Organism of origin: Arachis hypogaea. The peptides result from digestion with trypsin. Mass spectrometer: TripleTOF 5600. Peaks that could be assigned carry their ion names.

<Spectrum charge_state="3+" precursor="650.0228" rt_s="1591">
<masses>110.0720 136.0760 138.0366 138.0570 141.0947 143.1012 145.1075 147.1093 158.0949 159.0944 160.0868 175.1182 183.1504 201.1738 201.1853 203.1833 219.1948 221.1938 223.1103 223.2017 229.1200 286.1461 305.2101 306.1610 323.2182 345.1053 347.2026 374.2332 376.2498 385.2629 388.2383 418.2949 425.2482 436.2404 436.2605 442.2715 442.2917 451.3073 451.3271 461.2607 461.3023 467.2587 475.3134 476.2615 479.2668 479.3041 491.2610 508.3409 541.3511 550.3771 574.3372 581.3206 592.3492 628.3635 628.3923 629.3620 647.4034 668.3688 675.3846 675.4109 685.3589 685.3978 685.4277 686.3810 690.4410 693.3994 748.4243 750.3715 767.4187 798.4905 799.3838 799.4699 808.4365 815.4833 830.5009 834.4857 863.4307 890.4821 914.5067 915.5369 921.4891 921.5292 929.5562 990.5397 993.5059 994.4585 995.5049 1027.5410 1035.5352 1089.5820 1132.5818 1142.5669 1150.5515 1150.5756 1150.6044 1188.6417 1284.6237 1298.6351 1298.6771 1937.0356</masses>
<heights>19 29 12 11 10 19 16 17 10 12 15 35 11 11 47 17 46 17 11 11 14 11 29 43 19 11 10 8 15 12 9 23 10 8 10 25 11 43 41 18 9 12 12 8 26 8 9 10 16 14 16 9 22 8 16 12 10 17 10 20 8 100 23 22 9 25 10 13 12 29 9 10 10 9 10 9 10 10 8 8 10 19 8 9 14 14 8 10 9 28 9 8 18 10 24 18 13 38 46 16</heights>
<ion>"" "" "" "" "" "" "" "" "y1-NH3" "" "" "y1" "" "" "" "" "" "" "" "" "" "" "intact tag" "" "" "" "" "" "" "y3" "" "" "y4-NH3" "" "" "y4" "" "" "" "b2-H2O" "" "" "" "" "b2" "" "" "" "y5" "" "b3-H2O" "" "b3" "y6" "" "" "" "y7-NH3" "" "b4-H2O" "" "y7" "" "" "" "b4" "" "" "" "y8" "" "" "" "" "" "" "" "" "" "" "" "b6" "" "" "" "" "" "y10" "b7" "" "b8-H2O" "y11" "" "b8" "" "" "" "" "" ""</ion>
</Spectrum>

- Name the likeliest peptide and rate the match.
  (+304.21)-SSLTLDNDIGSVGPIR 99%

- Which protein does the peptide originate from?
  Nuclear pore complex protein (Ahy_A09g042844, A0A445BGY9), residues 371 to 386 (other genes whose proteins hold it: 2).

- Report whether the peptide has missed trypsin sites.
  Count: 0.

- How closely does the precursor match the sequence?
  The calculated m/z comes out at 650.0266, for an error of -5.8 ppm.